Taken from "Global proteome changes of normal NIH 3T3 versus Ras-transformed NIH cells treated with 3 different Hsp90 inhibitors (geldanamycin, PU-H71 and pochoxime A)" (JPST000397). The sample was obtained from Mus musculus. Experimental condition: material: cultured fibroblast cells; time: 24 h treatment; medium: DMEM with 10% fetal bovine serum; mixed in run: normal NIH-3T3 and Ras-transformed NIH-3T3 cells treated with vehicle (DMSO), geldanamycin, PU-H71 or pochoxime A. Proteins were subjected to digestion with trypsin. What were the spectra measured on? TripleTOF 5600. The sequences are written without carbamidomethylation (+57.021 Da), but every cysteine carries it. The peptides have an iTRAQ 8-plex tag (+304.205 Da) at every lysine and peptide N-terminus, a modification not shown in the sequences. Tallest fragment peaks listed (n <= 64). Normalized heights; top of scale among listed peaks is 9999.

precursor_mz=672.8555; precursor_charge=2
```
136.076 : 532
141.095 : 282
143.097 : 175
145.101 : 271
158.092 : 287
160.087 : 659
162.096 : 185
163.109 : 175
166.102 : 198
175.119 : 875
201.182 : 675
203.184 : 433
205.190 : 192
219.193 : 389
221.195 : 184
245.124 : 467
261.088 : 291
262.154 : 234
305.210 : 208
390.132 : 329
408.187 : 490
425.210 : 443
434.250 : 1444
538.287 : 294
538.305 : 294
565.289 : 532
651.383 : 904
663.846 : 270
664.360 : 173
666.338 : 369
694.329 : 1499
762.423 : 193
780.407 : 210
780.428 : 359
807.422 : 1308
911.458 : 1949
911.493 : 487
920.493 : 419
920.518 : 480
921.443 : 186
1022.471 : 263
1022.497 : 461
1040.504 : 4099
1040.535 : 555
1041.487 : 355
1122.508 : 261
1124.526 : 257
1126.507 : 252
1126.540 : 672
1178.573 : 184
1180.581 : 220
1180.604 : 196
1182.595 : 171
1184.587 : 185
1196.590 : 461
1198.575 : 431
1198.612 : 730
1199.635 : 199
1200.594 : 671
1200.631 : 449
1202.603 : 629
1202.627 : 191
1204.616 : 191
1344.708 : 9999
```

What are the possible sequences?
EMELIYSR - 99%

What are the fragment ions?
175.119 y1 +R, 262.154 y2 +S, 425.210 y3 +Y, 538.305 y4 +I, 651.383 y5 +L, 780.428 y6 +E, 911.458 y7 +M, 434.250 b1 +E, 565.289 b2 +M, 694.329 b3 +E, 807.422 b4 +L, 920.518 b5 +I, 158.092 y1-NH3, 245.124 y2-NH3, 408.187 y3-NH3, 762.423 y6-H2O, 666.338 a3, 663.846 precursor-H2O(2+), 1344.708 precursor, 136.076 imm. Y, 305.210 whole tag